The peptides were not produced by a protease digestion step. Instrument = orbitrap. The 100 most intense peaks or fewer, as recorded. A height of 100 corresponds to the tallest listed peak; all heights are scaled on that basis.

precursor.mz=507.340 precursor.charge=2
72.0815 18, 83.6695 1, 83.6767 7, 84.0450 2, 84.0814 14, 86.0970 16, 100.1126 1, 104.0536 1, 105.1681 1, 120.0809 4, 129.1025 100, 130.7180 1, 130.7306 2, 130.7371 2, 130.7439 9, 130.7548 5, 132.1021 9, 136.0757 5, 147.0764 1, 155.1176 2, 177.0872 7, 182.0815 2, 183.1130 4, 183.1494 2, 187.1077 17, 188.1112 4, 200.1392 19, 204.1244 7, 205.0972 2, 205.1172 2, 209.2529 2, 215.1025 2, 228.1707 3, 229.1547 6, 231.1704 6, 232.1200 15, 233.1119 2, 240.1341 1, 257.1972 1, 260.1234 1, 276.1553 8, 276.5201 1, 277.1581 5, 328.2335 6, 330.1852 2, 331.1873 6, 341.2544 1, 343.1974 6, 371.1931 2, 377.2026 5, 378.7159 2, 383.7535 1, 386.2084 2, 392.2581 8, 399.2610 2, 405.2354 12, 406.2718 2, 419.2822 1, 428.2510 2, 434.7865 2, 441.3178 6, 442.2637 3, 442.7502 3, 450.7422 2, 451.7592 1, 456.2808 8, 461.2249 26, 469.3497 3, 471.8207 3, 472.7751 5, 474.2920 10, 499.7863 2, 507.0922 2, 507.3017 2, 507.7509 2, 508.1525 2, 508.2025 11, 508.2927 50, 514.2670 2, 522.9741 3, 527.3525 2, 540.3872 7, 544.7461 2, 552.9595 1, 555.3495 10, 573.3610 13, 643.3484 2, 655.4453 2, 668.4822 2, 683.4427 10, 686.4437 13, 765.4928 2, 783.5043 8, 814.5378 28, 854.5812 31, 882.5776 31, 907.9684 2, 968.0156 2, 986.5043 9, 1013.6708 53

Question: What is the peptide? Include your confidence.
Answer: AKKIVKDVL, very high

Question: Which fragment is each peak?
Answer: 1013.6708 = parent; 854.5812 = a8; 882.5776 = b8; 814.5378 = y7; 200.1392 = b2; 72.0815 = imm V; 86.0970 = imm L/I; 84.0814 = imm K-NH3; 686.4437 = y6; 573.3610 = y5; 474.2920 = y4; 555.3495 = y5-H2O; 132.1021 = y1; 783.5043 = b7; 456.2808 = y4-H2O; 392.2581 = b7(2+); 540.3872 = b5; 343.1974 = int(VKD); 441.3178 = b4; 328.2335 = b3; 231.1704 = y2; 183.1130 = b2-NH3; 442.2637 = int(VKDV); 469.3497 = int(KKIV); 471.8207 = y8(2+); 668.4822 = b6; 399.2610 = y7-NH3(2+); 765.4928 = b7-H2O; 341.2544 = int(KIV)

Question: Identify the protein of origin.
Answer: Kinesin-1 heavy chain (KIF5B, P33176), residues 66 to 74.